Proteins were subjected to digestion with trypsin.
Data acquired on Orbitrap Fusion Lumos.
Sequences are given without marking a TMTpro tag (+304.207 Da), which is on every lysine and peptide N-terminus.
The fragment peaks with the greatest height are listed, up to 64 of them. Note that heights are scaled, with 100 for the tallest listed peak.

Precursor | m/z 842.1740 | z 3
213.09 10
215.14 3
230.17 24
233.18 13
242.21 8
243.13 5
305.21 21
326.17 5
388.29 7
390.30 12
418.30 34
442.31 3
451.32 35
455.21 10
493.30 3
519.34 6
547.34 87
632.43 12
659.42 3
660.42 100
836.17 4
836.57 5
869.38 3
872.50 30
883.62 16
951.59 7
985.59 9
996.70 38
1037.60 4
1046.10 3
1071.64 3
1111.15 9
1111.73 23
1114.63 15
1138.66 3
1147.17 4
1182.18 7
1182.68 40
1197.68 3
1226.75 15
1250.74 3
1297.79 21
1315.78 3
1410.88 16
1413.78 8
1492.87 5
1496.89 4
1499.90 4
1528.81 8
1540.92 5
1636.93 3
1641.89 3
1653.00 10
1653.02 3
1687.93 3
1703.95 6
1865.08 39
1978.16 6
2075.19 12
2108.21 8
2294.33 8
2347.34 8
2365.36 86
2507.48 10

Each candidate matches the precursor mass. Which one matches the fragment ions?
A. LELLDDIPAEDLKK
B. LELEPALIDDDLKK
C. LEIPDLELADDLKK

Best fit: C
The b and y ions that match come to 14 for A, 15 for B and 21 for C.

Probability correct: 0.99
Peak assignments: 213.09: int. PD; 215.14: int. EI-CO; 243.13: int. EI; 305.21: whole tag; 326.17: int. IPD; 390.30: a1; 418.30: b1; 442.31: y2^2; 451.32: y1; 455.21: int. EIPD; 519.34: a2; 547.34: b2; 632.43: a3; 660.42: b3; 836.17: parent-H2O^3; 872.50: b5; 883.62: y2; 985.59: b6; 996.70: y3; 1037.60: b13^2; 1111.73: y4; 1114.63: b7; 1226.75: y5; 1297.79: y6; 1410.88: y7; 1413.78: b10; 1528.81: b11; 1641.89: b12; 1653.00: y9; 1865.08: y11; 1978.16: y12